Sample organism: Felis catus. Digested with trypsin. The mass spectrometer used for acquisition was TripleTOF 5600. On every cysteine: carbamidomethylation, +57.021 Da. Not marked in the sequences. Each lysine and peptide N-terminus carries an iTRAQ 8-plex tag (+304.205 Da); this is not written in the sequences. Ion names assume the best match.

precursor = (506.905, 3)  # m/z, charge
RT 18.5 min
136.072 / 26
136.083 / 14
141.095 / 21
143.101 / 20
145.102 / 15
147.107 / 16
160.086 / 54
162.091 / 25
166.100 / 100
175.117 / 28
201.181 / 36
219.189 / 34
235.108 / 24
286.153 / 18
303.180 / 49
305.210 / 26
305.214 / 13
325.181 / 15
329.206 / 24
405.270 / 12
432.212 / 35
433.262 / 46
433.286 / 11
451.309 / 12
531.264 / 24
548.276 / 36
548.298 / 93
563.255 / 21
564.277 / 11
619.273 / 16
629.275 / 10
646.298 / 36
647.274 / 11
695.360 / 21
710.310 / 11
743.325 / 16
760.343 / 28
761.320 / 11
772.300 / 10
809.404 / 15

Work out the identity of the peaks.
y1: 175.117
y2-17: 286.153
y2: 303.180
tag ion: 305.210
a1: 405.270
y3: 432.212
b1: 433.262
b2-17: 531.264
b2: 548.298
y4: 563.255
b3: 695.360
b4: 809.404

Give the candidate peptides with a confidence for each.
QDFNM[Oxidation]MEQR - 0.95

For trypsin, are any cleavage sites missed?
None were missed.

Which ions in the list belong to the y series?
y1, y2, y3 and y4.